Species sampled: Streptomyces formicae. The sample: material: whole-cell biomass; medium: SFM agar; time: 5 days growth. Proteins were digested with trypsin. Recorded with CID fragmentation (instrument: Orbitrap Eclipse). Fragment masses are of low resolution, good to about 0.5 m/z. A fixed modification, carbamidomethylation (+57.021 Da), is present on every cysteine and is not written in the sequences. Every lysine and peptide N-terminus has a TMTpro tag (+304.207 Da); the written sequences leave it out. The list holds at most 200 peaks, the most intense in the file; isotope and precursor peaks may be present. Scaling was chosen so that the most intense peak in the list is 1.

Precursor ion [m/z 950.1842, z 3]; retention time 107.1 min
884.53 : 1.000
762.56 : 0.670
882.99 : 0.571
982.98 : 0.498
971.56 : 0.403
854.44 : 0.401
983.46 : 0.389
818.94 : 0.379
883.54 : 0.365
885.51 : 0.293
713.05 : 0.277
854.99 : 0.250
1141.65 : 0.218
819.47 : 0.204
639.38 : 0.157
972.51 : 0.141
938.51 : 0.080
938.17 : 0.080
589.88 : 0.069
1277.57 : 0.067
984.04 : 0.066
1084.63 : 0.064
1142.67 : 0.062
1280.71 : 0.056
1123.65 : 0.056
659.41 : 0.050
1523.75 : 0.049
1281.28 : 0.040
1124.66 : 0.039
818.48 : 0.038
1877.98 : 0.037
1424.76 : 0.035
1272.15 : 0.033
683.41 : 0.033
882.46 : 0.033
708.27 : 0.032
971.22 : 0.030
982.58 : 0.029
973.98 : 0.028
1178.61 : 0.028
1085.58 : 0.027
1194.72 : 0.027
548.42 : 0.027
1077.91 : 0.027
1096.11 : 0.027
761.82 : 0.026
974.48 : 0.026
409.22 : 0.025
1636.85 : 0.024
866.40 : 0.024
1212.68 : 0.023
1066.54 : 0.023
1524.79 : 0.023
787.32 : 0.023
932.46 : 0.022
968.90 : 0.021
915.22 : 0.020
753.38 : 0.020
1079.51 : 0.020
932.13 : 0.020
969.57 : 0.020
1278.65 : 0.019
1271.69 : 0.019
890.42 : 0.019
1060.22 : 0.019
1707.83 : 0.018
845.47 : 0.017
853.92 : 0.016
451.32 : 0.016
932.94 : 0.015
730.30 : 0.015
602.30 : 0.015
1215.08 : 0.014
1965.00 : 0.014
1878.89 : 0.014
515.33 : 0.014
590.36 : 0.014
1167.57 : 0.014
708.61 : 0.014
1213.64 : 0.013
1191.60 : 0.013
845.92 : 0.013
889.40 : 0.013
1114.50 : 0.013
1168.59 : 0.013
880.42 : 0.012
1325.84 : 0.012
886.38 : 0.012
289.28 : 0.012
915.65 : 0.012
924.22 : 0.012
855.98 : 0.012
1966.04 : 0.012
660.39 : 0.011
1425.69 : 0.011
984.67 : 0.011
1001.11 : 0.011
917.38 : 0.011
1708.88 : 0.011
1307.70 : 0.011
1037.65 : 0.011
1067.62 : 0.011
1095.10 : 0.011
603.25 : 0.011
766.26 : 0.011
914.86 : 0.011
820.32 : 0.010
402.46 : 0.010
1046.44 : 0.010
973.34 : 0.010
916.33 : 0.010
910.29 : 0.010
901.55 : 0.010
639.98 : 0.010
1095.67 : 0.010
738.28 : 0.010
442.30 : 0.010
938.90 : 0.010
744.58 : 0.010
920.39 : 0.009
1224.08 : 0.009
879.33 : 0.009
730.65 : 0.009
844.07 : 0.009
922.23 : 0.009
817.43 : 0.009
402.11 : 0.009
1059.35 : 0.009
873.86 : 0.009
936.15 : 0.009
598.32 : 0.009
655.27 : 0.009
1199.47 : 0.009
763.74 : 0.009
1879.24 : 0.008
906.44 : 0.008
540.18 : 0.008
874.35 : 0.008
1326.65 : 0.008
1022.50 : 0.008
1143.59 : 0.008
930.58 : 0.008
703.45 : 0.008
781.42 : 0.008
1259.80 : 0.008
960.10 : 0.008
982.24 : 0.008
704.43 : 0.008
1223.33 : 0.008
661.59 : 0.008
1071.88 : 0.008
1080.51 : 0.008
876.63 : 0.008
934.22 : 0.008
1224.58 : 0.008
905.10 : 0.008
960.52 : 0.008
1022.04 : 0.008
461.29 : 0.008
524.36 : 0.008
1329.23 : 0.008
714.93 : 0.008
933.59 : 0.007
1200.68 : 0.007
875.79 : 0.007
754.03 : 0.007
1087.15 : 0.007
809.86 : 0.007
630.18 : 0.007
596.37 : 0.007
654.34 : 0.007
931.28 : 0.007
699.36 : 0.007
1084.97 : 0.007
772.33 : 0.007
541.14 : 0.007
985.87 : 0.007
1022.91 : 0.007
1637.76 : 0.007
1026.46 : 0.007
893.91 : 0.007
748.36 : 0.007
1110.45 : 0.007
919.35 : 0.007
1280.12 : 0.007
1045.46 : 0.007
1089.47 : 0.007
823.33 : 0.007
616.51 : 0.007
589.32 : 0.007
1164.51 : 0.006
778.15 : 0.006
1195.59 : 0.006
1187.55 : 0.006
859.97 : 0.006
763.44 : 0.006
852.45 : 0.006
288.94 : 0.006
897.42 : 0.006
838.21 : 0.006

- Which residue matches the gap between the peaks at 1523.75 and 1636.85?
  They sit 113.10 apart, and that matches leucine or isoleucine (L/I) (residue mass 113.08).

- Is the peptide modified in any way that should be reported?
  No, none to report.

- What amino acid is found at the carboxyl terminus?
  Arginine, written R.

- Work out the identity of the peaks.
  b10++: 639.38
y7+: 659.41
y7+ 13C: 660.39
y16++: 713.05
b12++: 762.56
y9+: 787.32
b13++: 818.94
b14++: 854.44
b15++: 882.99
y10+: 884.53
y11+: 971.56
y11+ 13C: 972.51
b17-H2O++: 973.98
b17++: 982.98
y12-H2O+: 1066.54
y12-H2O+ 13C: 1067.62
y12+: 1084.63
y13-H2O+: 1123.65
y13+: 1141.65
y13+ 13C: 1142.67
b9+: 1178.61
y14+: 1212.68
y14+ 13C: 1213.64
b10+: 1277.57
b10+ 13C: 1278.65
b24++: 1280.71
b12+: 1523.75
b12+ 13C: 1524.79
b13+: 1636.85
b13+ 13C: 1637.76
b16+: 1877.98
b16+ 13C: 1878.89

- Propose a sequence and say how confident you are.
  GVATDTDDVVFVLAGLSPGAGSLIGGR, probability 0.99

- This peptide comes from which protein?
  N-acetylglucosamine-6P-responsive transcriptional repressor NagC, ROK family (KY5_0415, A0A291Q1N2), residues 208 to 234.